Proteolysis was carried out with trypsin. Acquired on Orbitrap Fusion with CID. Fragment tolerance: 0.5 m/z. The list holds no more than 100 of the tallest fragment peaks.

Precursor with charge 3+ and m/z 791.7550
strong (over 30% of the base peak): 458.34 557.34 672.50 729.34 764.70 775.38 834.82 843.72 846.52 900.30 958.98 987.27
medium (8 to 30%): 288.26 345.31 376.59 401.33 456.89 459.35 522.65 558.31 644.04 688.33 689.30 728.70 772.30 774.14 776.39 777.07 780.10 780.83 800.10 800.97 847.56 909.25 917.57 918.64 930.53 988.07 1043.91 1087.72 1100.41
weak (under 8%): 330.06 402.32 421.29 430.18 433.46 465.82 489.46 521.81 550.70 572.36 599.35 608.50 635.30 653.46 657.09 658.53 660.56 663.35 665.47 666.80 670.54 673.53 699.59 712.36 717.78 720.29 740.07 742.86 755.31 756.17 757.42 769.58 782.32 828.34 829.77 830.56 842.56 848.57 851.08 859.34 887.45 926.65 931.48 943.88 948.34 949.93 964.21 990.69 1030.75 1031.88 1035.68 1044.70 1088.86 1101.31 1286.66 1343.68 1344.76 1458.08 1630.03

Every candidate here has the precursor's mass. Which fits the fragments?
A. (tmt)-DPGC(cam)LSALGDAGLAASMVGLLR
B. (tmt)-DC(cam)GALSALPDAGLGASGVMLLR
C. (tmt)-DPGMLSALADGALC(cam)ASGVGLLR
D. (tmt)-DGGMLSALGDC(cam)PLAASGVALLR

A. Matched b and y ion counts: 21 for A, 7 for B, 7 for C and 6 for D.

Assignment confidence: high
Peak assignments:
288.26: y2
345.31: b1
401.33: y3
402.32: y3 isotope
458.34: y4
459.35: y4 isotope
557.34: y5
558.31: y5 isotope
644.04: b11^2+
672.50: b12^2+
688.33: y6
689.30: y6 isotope
729.34: b13^2+
757.42: y7-H2O
764.70: b14^2+
772.30: b5
775.38: y7
776.39: y7 isotope
800.10: b15^2+
834.82: b16-H2O^2+
843.72: b16^2+
846.52: y8
847.56: y8 isotope
859.34: b6
900.30: b17-H2O^2+
909.25: b17^2+
917.57: y9
918.64: y9 isotope
930.53: b7
931.48: b7 isotope
987.27: b19^2+
1030.75: y10
1043.91: b20^2+
1087.72: y11
1088.86: y11 isotope
1100.41: b21^2+ or b9
1286.66: b11
1343.68: b12